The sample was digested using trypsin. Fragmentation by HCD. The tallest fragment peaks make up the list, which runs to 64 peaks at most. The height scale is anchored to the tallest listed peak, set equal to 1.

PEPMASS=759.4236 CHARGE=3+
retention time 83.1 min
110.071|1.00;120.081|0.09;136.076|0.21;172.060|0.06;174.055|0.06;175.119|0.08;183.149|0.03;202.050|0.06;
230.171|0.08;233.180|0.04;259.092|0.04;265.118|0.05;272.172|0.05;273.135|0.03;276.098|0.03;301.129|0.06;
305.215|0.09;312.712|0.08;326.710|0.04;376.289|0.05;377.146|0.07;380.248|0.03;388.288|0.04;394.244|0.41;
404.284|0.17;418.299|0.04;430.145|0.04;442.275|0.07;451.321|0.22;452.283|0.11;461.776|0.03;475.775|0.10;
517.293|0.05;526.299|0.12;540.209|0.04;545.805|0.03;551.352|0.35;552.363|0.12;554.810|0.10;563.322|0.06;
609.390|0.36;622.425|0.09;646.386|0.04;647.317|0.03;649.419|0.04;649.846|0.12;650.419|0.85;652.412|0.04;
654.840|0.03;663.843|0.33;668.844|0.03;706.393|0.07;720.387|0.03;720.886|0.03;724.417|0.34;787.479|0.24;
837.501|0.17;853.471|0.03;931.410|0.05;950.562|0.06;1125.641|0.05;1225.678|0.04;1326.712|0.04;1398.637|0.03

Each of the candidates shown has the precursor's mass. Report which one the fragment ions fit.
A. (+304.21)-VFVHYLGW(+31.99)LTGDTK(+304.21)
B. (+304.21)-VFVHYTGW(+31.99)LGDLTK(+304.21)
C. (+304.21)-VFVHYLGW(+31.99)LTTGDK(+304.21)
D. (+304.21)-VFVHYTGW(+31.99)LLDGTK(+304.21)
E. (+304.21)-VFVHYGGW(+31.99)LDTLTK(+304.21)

(+304.21)-VFVHYTGW(+31.99)LLDGTK(+304.21), labeled D. Looking at matched b and y ions, we get 10 for A, 15 for B, 9 for C, 17 for D and 9 for E.

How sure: 90%
Fragment assignments: imm. H (110.071), b3 (650.419), b4(2+) (394.244), y3 (609.390), b2 (551.352), y4 (724.417), b8(2+) (663.843), b4 (787.479), y1 (451.321), imm. Y (136.076), b1 (404.284), y5 (837.501), b6(2+) (526.299), y2 (552.363), b5(2+) (475.775), b7(2+) (554.810), cleaved tag (305.215), a3 (622.425), imm. F (120.081), int. TGW(+31.99) (377.146), int. HY (301.129), int. YT (265.118), b6-H2O(2+) (517.293), a1 (376.289), y8 (1225.678), y9 (1326.712), int. YTGW(+31.99) (540.209), b8-H2O(2+) (654.840), b9(2+) iso1 (720.886), int. GW(+31.99) (276.098), int. HY-CO (273.135), b9(2+) (720.387), b7-H2O(2+) (545.805)